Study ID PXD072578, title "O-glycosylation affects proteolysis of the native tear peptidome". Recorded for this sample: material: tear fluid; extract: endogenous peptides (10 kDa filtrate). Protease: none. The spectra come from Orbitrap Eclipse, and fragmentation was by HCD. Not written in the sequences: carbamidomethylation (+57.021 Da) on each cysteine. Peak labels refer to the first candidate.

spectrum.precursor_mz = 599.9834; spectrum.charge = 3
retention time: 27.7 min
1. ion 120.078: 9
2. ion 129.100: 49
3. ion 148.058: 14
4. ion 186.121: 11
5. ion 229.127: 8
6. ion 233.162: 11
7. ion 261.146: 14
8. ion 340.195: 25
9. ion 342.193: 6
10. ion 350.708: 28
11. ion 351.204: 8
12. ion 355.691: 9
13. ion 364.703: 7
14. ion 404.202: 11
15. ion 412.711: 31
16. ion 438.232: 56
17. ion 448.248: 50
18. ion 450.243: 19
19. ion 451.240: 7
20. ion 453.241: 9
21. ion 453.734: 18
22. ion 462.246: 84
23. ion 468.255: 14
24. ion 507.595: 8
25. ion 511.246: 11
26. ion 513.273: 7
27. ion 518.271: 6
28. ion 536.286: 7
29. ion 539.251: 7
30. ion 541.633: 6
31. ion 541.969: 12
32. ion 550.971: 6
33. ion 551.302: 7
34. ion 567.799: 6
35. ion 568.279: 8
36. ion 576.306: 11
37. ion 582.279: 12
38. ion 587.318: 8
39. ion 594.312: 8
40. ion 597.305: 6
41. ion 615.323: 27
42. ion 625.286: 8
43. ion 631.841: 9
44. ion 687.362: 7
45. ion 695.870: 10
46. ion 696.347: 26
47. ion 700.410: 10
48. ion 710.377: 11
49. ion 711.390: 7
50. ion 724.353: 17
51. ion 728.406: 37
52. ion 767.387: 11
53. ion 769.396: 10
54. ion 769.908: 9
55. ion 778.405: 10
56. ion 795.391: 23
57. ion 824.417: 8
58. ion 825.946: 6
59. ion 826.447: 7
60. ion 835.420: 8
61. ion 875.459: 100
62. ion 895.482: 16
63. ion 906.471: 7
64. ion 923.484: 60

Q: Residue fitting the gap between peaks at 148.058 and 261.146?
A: Observed 113.088, residue mass 113.084, matched to leucine or isoleucine (L/I).

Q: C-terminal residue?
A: E, glutamate.

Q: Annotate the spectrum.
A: 148.06: y1+ +E; 261.15: y2+ +I; 778.41: y7+; 875.46: y8+ +P; 438.23: y8++; 835.42: y17++; 710.38: b7+; 355.69: b7++; 824.42: b9+ +GG; 412.71: b9++; 923.48: b10+ +V; 462.25: b10++; 567.80: b13++ +PGG; 631.84: b14++ +K; 695.87: b15++ +Q; 825.95: b17++ +FI; 120.08: b3-H2O++; 404.20: b9-NH3++; 453.24: b10-H2O++; 453.73: b10-NH3++; 687.36: b15-NH3++; 594.31: prec-NH3+++; 186.12: int. GK; 340.20: int. PGGK; 468.26: int. PGGKQ; 615.32: int. PGGKQF; 826.45: b17++ isotope

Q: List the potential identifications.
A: KAGKGMHGGVPGGKQFIE
Reliability: 0.99

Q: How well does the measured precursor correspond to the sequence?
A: The deviation from the calculated m/z of 599.9858 is -4.0 ppm.

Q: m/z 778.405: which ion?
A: The annotation at m/z 778.405 is y7+, which stands for the last 7 residues (GGKQFIE), charge 1+.

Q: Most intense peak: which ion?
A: m/z: 875.459 | Ion: y8+ | Description: the last 8 residues (PGGKQFIE), charge 1+